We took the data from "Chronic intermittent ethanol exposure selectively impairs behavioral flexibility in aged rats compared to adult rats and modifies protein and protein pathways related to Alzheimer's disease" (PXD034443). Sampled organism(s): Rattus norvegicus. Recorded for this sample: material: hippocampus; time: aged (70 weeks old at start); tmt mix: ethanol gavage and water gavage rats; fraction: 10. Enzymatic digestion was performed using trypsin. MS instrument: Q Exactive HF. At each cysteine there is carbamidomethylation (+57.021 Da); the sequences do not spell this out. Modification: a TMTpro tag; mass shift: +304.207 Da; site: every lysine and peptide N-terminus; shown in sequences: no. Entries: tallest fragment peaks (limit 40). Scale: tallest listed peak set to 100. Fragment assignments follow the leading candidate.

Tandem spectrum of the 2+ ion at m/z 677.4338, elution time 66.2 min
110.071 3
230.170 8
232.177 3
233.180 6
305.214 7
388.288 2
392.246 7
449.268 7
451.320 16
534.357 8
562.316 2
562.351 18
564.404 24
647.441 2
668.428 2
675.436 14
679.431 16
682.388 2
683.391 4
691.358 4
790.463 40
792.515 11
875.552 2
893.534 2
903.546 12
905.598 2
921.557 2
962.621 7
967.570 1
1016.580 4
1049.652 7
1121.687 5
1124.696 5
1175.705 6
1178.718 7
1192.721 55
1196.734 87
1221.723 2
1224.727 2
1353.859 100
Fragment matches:
- p, 1353.859
- b5, 790.463
- y2, 564.404
- b3, 562.351
- y3, 679.431
- y1, 451.320
- b4, 675.436
- b6, 903.546
- y4, 792.515
- a3, 534.357
- b1, 392.246
- b2, 449.268
- tag ion, 305.214
- y6, 962.621
- p-18^2, 668.428
- a6, 875.552
- y5, 905.598
- a4, 647.441
Candidates:
1. SGIIDLK [strong, 90%]
2. SGLLDIK [very weak, 10%]
Calculated mass: 1352.8524 Da
Mass error: +0.4 ppm
Backbone bonds with an ion: 6 of 6